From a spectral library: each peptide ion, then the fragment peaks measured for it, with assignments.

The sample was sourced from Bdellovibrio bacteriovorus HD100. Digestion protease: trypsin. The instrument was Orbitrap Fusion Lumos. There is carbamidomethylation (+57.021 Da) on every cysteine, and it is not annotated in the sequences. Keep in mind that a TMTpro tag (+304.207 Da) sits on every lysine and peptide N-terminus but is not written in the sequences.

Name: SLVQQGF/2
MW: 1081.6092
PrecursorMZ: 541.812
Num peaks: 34
120.0804 165 F immonium
166.0858 174 y1
223.1077 120 y2
226.8126 299
226.8285 443
233.1802 33
234.8366 27
239.1135 48
240.0976 82
257.1234 62 int. QQ
261.5450 29
305.2149 71 whole tag
333.1548 144 y3-H2O
333.2181 28
354.4122 30
374.2343 38
392.2460 267 b1
399.1654 73
444.1882 34
446.1602 26
451.3196 112
454.5014 27
459.2730 38
477.3358 130 a2
487.3215 63 b2-H2O
505.3305 999 b2
576.4042 126 a3
604.3987 779 b3
614.5576 27
621.4229 57
625.5445 27
704.4584 70 a4
732.4562 280 b4
900.8268 30
Estimated probability: 0.98

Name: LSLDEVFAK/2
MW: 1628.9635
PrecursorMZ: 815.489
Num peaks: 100
226.8136 186
226.8298 144
230.1696 154
232.1755 78
233.1783 129
241.0006 18
269.1122 32
290.1835 24
297.1982 17
304.2290 24
305.2134 244 whole tag
316.1489 19 int. SLD
345.3194 12
361.2200 29
375.0692 14
376.2506 17
388.2878 79
390.3024 238 a1
417.2957 30
418.2976 624 b1
427.1813 16
445.1920 29 int. SLDE
450.3176 23
451.3191 590 y1
477.0074 16
487.3174 34 b2-H2O
505.3292 359 b2
508.2900 28
509.2845 29
513.3046 19
515.3040 21
522.3560 460 y2
526.2499 28
544.2574 25
590.4183 76 a3
600.4025 50 b3-H2O
607.3592 17
608.3546 13
618.4128 187 b3
635.4424 20
669.4240 722 y3
676.0824 17
683.3396 17
733.4396 645 b4
736.3959 26
742.4124 15
745.3560 16
750.4792 18 y4-H2O
762.3664 17
768.4921 261 y4
778.4235 21
806.4847 125 precursor-H2O++
834.4869 91 a5
852.5650 51
862.4811 717 b5
879.5267 66 y5-H2O
897.5333 359 y5
908.4720 24
933.5551 135 a6
934.5415 18
943.5456 18 b6-H2O
947.4790 19
948.4973 16
950.1633 18
960.5551 24
961.5496 742 b6
1012.5596 218 y6
1023.5470 16
1051.5388 38
1052.5380 44
1057.5610 19
1080.6240 76 a7
1090.6064 26 b7-H2O
1107.6310 17 y7-H2O
1108.6171 453 b7
1125.6426 124 y7
1151.6562 26 a8
1164.6211 23
1179.6537 335 b8
1197.6671 60
1200.7094 14
1212.6753 343 y8
1236.6578 31
1238.6416 17
1246.6974 20
1254.7413 26
1307.7053 31
1309.6854 23
1319.7367 24
1325.7577 130
1397.7921 93
1400.8029 89
1450.8171 78
1451.8097 104
1468.8328 999
1473.8461 379
1474.8492 447
1475.8458 452
1503.8488 21
1553.5275 15
Estimated probability: 0.99

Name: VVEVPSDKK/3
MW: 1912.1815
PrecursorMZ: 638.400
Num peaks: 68
226.8082 80
226.8216 999
230.1693 285
232.1766 99
233.1807 179
305.2142 345 whole tag
354.4765 62
376.2890 225 a1
388.2892 190
392.2492 69
404.2825 682 b1
436.2563 129
442.3131 307 y2++
451.3205 327 y1
457.2228 97
475.2328 179
476.9631 75
491.2841 74
503.2256 144
503.3499 347 b2
521.2393 250
549.2330 320
551.2847 158
565.2991 103
581.3589 70
591.8699 555 y5++
606.3667 126
610.3544 210
629.3820 88
632.3935 902 b3
722.4928 177
723.4873 95
729.5081 81
731.4625 633 b4
740.9499 87
745.2464 101
755.4642 229 y8++
772.4234 82
804.9985 165
841.0140 166
876.5377 792
879.0365 441
879.5381 652
1021.5922 288
1022.5971 325
1026.6210 150
1027.6208 167
1030.5797 136 b7
1043.5792 81
1050.6027 117
1085.6814 88 y4
1114.6266 275
1115.6157 304
1119.6399 82
1120.6522 172
1164.7018 66
1182.7302 716 y5
1348.7865 118
1355.8053 91
1410.8604 89 y7
1474.0521 76
1519.9060 104
1590.9243 382
1592.9164 279
1596.9443 100
1600.9607 213
1602.9697 202
1604.9534 272
Estimated probability: 0.99